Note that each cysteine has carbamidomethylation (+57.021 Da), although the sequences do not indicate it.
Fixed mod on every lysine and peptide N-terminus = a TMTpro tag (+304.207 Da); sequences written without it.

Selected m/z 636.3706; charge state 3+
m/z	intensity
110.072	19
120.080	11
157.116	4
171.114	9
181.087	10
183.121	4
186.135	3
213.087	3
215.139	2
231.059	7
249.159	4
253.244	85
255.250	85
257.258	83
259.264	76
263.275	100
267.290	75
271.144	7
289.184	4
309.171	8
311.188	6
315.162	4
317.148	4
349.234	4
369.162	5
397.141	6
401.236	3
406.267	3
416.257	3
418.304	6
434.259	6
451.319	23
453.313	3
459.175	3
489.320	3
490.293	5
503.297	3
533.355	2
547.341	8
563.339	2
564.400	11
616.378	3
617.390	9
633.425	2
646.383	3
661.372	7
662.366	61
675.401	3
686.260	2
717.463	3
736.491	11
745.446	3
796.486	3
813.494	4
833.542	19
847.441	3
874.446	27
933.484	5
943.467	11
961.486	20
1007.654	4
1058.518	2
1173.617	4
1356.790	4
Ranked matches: {"EIDPDSIPTAIK": "99%"}
Modified residues: only the fixed ones
Theoretical neutral mass: 1906.0908 Da
Mass error: -0.5 ppm
Share of listed intensity explained: 22%
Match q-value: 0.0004
Order not fixed by the main ion series: P4-D5, T9-A10
Annotated peaks:
406.267 → a1
434.259 → b1
451.319 → y1
547.341 → b2
564.400 → y2
662.366 → b3
736.491 → y4
833.542 → y5
874.446 → b5
933.484 → a6
943.467 → b6-H2O
961.486 → b6

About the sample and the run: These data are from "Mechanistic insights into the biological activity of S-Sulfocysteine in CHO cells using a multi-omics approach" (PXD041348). The sample material stems from Cricetulus griseus. Experimental condition: run type: fraction series; strain: CHO-K1 GS; material: cells; extract: tryptic peptides, high pH reversed-phase fraction; fraction: fraction 2. Protein cleavage by trypsin. Acquisition instrument: timsTOF Pro.